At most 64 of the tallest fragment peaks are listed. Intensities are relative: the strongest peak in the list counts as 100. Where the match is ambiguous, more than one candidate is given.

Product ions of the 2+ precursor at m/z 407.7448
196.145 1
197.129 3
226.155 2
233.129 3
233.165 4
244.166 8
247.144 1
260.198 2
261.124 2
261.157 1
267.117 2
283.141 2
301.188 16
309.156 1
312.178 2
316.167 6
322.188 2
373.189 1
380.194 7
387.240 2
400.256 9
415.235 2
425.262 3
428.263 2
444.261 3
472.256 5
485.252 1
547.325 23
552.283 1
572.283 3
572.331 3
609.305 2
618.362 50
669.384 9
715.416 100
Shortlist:
1. VPAFVGPK: secure, 99%
Modified residues: none | Molecular formula: C40H63N9O9 | Intensity explained: 80% | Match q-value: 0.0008 | Protein's organism: Saccharomyces cerevisiae | Order not shown by the fragments: P7-K8
Matched peaks:
196.145 1 unassigned
197.129 3 b2+
226.155 2 y2-H2O+
233.129 3 unassigned
233.165 4 unassigned
244.166 8 y2+
247.144 1 int. FV
260.198 2 unassigned
261.124 2 unassigned
261.157 1 unassigned
267.117 2 unassigned
283.141 2 unassigned
301.188 16 y3+
309.156 1 unassigned
312.178 2 unassigned
316.167 6 int. PAF
322.188 2 unassigned
373.189 1 unassigned
380.194 7 unassigned
387.240 2 a4+
400.256 9 y4+
415.235 2 b4+
425.262 3 unassigned
428.263 2 unassigned
444.261 3 unassigned
472.256 5 int. PAFVG
485.252 1 unassigned
547.325 23 y5+
552.283 1 unassigned
572.283 3 unassigned
572.331 3 unassigned
609.305 2 unassigned
618.362 50 y6+
669.384 9 unassigned
715.416 100 y7+

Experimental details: Biological source: Saccharomyces cerevisiae. Experimental condition: material: affinity pull-down eluate. Digestion of the proteins employed trypsin. MS instrument: Orbitrap Fusion Lumos. Fragment peaks have been charge-reduced to 1+ wherever their charge could be determined.